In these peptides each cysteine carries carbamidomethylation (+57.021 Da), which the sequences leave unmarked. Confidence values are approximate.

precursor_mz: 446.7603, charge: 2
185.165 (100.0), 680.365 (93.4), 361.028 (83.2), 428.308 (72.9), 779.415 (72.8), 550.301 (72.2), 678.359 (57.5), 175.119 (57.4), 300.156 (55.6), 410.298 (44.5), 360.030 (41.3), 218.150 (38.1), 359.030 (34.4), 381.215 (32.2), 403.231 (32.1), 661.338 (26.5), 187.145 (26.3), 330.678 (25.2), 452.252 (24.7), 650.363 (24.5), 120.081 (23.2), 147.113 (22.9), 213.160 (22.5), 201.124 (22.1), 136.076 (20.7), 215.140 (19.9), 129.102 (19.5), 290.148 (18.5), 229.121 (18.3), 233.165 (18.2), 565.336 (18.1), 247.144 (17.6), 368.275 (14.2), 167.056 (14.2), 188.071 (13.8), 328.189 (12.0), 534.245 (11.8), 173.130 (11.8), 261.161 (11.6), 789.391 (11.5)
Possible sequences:
- LVDIAYAK 99%
Mods: none
Formula: C42H69N9O12
Calculated mass: 891.5066 Da
Precursor mass error: -0.6 ppm
Explained intensity: 35%
Bond coverage: 6 of 7
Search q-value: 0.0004
Organism: Caenorhabditis elegans
Precursor neutral mass: 891.506 Da
Order not fixed by the main ion series: L1-V2
What each peak is:
185.165 (100.0) "a2+", 680.365 (93.4) "y6+", 361.028 (83.2) "?", 428.308 (72.9) "?", 779.415 (72.8) "?", 550.301 (72.2) "?", 678.359 (57.5) "?", 175.119 (57.4) "?", 300.156 (55.6) "int(DIA)", 410.298 (44.5) "?", 360.030 (41.3) "?", 218.150 (38.1) "y2+", 359.030 (34.4) "?", 381.215 (32.2) "y3+", 403.231 (32.1) "?", 661.338 (26.5) "?", 187.145 (26.3) "?", 330.678 (25.2) "?", 452.252 (24.7) "y4+", 650.363 (24.5) "?", 120.081 (23.2) "?", 147.113 (22.9) "y1+", 213.160 (22.5) "b2+", 201.124 (22.1) "y2-NH3+", 136.076 (20.7) "Imm-Y", 215.140 (19.9) "?", 129.102 (19.5) "y1-H2O+", 290.148 (18.5) "?", 229.121 (18.3) "?", 233.165 (18.2) "?", 565.336 (18.1) "y5+", 247.144 (17.6) "?", 368.275 (14.2) "?", 167.056 (14.2) "?", 188.071 (13.8) "?", 328.189 (12.0) "b3+", 534.245 (11.8) "?", 173.130 (11.8) "?", 261.161 (11.6) "?", 789.391 (11.5) "?"

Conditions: Species: Caenorhabditis elegans. Conditions of this sample: material: whole body; genotype: wild type; treatment: Escherichia coli OP50 (control); time: 12 h post L4 (young adult); medium: peptone-free medium plates. The digestion used trypsin. Precursors were fragmented using HCD; instrument: Orbitrap Fusion Lumos.